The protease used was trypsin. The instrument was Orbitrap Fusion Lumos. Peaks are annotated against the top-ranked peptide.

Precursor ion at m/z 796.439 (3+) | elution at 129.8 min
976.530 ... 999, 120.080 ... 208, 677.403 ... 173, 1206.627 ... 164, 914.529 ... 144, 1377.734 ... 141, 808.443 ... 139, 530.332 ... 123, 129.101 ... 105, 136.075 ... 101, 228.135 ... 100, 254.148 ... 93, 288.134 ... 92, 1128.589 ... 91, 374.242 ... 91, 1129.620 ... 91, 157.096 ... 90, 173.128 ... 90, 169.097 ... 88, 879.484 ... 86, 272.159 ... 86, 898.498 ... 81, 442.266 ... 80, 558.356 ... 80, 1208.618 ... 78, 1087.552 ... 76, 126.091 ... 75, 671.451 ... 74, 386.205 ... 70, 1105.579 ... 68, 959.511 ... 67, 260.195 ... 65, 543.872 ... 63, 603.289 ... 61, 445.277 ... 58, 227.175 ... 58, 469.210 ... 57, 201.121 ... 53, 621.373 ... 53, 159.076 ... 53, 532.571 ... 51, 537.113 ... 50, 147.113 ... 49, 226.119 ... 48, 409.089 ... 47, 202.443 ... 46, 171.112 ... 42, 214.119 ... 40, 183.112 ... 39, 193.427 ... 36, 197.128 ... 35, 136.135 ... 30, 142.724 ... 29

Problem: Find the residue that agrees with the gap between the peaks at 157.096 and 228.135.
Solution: Gap 71.039: alanine (A), residue mass 71.037.

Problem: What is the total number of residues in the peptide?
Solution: A total of 25 residues.

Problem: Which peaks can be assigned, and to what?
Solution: y9+ (976.530); imm. F (120.080); y6+ (677.403); y11+ (1206.627); y7+ (808.443); y5+ (530.332); a2+ (129.101); b3+ (228.135); y3+ (374.242); b2+ (157.096); int. PA (169.097); y8+ (879.484); int. ISA (272.159); b11+ (898.498); y10-H2O+ (1087.552); b5+ (386.205); y10+ (1105.579); y9-NH3+ (959.511); y2+ (260.195); int. LL (227.175); int. AS (159.076); y1+ (147.113); int. VA (171.112); int. VN (214.119)

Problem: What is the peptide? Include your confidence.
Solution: GVASAAGISALLGITEPAMFGVNLK
P(correct): 0.99

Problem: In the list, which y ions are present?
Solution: y1, y2, y3, y5, y6, y7, y8, y9, y10 and y11.

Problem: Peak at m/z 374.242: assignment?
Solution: m/z 374.242 is due to y3+, that is, the last 3 residues (NLK), charge 1+.

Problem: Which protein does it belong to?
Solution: protein-N(pi)-phosphohistidine--sucrose phosphotransferase (GJH15_07370, A0A6A8FDY1), residues 377 to 401 (not unique: other genes encoding it, 8).

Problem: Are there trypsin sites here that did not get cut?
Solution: No missed sites.